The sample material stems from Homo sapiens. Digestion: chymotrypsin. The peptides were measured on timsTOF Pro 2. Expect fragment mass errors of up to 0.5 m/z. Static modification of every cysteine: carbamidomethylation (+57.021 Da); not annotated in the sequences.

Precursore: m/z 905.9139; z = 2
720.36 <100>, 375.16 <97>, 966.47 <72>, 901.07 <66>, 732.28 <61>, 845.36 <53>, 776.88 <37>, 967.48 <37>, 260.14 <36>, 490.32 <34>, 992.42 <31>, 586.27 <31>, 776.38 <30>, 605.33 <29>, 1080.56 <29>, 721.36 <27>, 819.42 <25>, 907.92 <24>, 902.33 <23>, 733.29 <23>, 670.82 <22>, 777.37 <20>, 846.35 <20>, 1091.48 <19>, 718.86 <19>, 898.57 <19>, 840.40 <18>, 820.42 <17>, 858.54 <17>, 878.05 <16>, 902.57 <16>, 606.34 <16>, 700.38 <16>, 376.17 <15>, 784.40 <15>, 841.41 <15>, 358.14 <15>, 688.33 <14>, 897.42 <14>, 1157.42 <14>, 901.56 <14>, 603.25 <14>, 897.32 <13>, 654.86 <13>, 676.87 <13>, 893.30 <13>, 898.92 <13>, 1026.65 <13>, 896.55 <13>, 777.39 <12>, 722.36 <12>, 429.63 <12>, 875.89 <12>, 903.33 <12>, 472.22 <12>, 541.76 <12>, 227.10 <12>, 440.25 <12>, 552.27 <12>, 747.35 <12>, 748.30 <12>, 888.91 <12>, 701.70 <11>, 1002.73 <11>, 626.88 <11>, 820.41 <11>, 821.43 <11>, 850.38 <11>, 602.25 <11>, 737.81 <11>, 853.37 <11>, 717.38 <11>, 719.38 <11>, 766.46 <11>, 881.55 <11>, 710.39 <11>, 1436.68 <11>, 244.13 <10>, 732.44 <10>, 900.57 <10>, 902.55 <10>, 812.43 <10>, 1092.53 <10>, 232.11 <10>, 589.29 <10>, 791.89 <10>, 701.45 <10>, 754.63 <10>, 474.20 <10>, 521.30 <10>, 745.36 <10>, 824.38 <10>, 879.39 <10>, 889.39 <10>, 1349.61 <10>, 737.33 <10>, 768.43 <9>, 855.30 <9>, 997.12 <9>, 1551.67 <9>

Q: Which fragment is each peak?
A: 720.36 = y6+, 375.16 = b3+, 966.47 = y8+, 732.28 = b6+, 845.36 = b7+, 967.48 = y8+ 13C, 260.14 = b2+ or y2+, 490.32 = y4+, 992.42 = b8+, 586.27 = b5-NH3+, 776.38 = y13++, 605.33 = y5+, 721.36 = y6+ 13C, 819.42 = y7+, 846.35 = b7+ 13C, 1091.48 = b9+, 718.86 = y12++, 840.40 = y14++ or b14++, 376.17 = b3+ 13C, 358.14 = b3-NH3+, 603.25 = b5+, 472.22 = b4+, 820.41 = y7+ 13C, 1436.68 = y12+, 1092.53 = b9+ 13C, 232.11 = a2+, 1551.67 = b13+ or y13+

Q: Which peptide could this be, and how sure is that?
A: MQDPMEIFVDDETKL, almost certain

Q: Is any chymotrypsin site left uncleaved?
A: Missed cleavage count: 1; located after F8.

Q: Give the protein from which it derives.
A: Spliceosome RNA helicase DDX39B (DDX39B, Q13838), residues 243 to 257.